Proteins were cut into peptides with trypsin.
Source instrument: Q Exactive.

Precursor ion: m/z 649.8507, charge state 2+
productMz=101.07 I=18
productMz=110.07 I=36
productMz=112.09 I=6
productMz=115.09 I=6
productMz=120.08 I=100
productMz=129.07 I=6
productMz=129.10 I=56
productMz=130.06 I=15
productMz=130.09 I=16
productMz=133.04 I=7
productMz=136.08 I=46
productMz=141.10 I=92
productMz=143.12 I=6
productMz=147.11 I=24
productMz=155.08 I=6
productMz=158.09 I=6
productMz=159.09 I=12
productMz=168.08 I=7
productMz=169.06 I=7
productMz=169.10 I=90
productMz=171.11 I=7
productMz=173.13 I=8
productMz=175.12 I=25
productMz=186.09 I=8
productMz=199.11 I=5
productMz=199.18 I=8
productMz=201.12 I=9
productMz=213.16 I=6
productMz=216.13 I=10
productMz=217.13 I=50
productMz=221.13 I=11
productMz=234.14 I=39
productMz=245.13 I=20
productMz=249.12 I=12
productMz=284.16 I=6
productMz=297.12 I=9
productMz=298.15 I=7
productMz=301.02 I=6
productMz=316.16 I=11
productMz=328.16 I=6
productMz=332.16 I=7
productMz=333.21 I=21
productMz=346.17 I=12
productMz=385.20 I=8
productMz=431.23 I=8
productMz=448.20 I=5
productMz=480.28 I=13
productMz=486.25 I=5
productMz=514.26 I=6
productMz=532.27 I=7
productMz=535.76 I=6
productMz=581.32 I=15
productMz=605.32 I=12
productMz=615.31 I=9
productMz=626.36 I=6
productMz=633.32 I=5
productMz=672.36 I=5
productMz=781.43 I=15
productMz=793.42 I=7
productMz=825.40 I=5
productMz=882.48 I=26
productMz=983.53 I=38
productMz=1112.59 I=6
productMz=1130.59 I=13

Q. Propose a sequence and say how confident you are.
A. APFTTSLTFVSK (prob. 99%)

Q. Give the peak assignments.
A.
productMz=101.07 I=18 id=?
productMz=110.07 I=36 id=?
productMz=112.09 I=6 id=?
productMz=115.09 I=6 id=?
productMz=120.08 I=100 id=imm(F)
productMz=129.07 I=6 id=?
productMz=129.10 I=56 id=y1-H2O
productMz=130.06 I=15 id=?
productMz=130.09 I=16 id=y1-NH3
productMz=133.04 I=7 id=?
productMz=136.08 I=46 id=?
productMz=141.10 I=92 id=a2
productMz=143.12 I=6 id=?
productMz=147.11 I=24 id=y1
productMz=155.08 I=6 id=?
productMz=158.09 I=6 id=?
productMz=159.09 I=12 id=?
productMz=168.08 I=7 id=?
productMz=169.06 I=7 id=?
productMz=169.10 I=90 id=b2
productMz=171.11 I=7 id=?
productMz=173.13 I=8 id=SL-CO internal
productMz=175.12 I=25 id=?
productMz=186.09 I=8 id=?
productMz=199.11 I=5 id=?
productMz=199.18 I=8 id=?
productMz=201.12 I=9 id=SL internal
productMz=213.16 I=6 id=?
productMz=216.13 I=10 id=y2-H2O
productMz=217.13 I=50 id=PF-CO internal
productMz=221.13 I=11 id=FT-CO internal
productMz=234.14 I=39 id=y2
productMz=245.13 I=20 id=PF internal
productMz=249.12 I=12 id=FT internal
productMz=284.16 I=6 id=?
productMz=297.12 I=9 id=?
productMz=298.15 I=7 id=b3-H2O
productMz=301.02 I=6 id=?
productMz=316.16 I=11 id=b3
productMz=328.16 I=6 id=PFT-H2O internal
productMz=332.16 I=7 id=?
productMz=333.21 I=21 id=y3
productMz=346.17 I=12 id=PFT internal
productMz=385.20 I=8 id=?
productMz=431.23 I=8 id=?
productMz=448.20 I=5 id=?
productMz=480.28 I=13 id=y4
productMz=486.25 I=5 id=?
productMz=514.26 I=6 id=?
productMz=532.27 I=7 id=?
productMz=535.76 I=6 id=?
productMz=581.32 I=15 id=y5
productMz=605.32 I=12 id=y11-H2O 2+
productMz=615.31 I=9 id=?
productMz=626.36 I=6 id=?
productMz=633.32 I=5 id=?
productMz=672.36 I=5 id=?
productMz=781.43 I=15 id=y7
productMz=793.42 I=7 id=?
productMz=825.40 I=5 id=?
productMz=882.48 I=26 id=y8
productMz=983.53 I=38 id=y9
productMz=1112.59 I=6 id=y10-H2O
productMz=1130.59 I=13 id=y10

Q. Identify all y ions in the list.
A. y1, y2, y3, y4, y5, y7, y8, y9 and y10.

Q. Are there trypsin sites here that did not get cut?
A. Missed sites: 0.

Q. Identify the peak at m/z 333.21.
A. m/z 333.21 is y3: the last 3 residues (VSK), charge 1+.

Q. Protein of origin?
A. Urease subunit alpha (ureC, A0A0K2G9Q9), residues 491 to 502.